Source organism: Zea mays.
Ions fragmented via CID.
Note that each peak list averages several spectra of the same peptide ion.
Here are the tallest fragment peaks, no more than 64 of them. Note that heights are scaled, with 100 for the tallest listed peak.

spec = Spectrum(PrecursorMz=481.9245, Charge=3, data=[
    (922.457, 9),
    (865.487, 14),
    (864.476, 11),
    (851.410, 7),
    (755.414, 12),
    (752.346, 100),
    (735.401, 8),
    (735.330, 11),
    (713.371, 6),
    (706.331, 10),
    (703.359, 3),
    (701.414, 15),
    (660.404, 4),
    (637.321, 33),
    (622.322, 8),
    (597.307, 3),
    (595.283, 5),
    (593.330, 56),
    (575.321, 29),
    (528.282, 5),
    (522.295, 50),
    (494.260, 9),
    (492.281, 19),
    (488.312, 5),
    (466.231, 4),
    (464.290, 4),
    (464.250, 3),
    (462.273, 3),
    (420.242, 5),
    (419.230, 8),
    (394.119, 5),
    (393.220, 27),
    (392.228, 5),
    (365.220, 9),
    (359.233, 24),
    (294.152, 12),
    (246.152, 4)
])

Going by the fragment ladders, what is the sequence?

A precursor at m/z 481.9245 with charge 3+ means a neutral mass of 1442.752 Da.

Series: y; read from: C-terminus; start: water plus a proton (19.018):
y2 246.152: +227.134 = possibly A + R, or L/I + N, or Q + V (order not shown)
y3 359.233: +113.081 = L/I
y4 522.295: +163.062 = Y
y5 637.321: +115.026 = D
y6 752.346: +115.025 = possibly D
y7 851.410: +99.064 = V
Step from the final y ion to the whole peptide (MH+): 592.35 = a gap, not read here

Starting from a proton (1.007), the b series reads from the N-terminus:
b(n) 294.152: +293.145 = possibly H + R (order not shown)
b(n) 393.220: +99.068 = V
b(n) 492.281: +99.061 = V
b(n) 593.330: +101.049 = T
b(n) 922.457: +329.127 = a gap, not read here

Combined: [gap 293.145]VVTV[gap 115.025]DYL[gap 227.134]. These steps give only the mass of each gap. I and L are not distinguished.

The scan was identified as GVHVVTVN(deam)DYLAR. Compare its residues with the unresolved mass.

293.145: GVH, 293.149 by calculation
115.025: N(deam), 115.027 by calculation
227.134: AR, 227.138 by calculation
Peptide mass: 1442.752 Da (calculated).

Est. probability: 99%
Identified fragments:
- 246.152: y2+
- 359.233: y3+
- 522.295: y4+
- 637.321: y5+
- 752.346: y6+
- 851.410: y7+
- 294.152: b3+
- 393.220: b4+
- 492.281: b5+
- 593.330: b6+
- 922.457: b9+
- 735.330: y6-NH3+
- 575.321: b6-H2O+
- 365.220: a4+
- 464.290: a5+
- 394.119: int. N(deam)DY